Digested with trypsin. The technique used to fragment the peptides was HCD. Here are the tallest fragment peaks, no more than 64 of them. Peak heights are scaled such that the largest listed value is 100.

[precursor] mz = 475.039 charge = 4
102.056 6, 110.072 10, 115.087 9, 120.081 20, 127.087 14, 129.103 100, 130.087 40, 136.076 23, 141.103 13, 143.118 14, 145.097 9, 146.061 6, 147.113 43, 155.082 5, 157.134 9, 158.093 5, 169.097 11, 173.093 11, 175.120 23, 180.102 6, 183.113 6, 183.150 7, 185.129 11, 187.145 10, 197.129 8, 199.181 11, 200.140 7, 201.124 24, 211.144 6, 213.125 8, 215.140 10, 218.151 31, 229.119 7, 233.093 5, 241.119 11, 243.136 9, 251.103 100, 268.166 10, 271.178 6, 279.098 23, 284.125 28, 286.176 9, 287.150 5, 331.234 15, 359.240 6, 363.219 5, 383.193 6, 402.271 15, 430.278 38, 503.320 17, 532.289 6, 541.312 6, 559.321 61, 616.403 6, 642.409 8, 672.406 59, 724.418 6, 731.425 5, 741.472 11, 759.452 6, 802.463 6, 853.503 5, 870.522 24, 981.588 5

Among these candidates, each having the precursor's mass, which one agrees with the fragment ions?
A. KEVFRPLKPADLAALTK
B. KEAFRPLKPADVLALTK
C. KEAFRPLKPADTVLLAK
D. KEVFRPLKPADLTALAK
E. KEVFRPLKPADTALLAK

It's D: KEVFRPLKPADLTALAK. Matched b and y fragment ions: 6 for A, 2 for B, 4 for C, 9 for D and 7 for E.

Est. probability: 99%
Assigned peaks: 129.103 = y1-H2O+, 147.113 = y1+, 130.087 = y1-NH3+, 218.151 = y2+, 284.125 = PAD internal, 201.124 = y2-NH3+, 870.522 = b7+, 120.081 = immonium F, 503.320 = y5+, 402.271 = y4+, 331.234 = y3+, 241.119 = b2-NH3+, 268.166 = LTA-H2O internal, 286.176 = LTA internal, 200.140 = y2-H2O+, 102.056 = immonium E, 802.463 = y8+, 616.403 = y6+, 532.289 = EVFR internal, 853.503 = b7-NH3+, 731.425 = y7+, 981.588 = b8-NH3+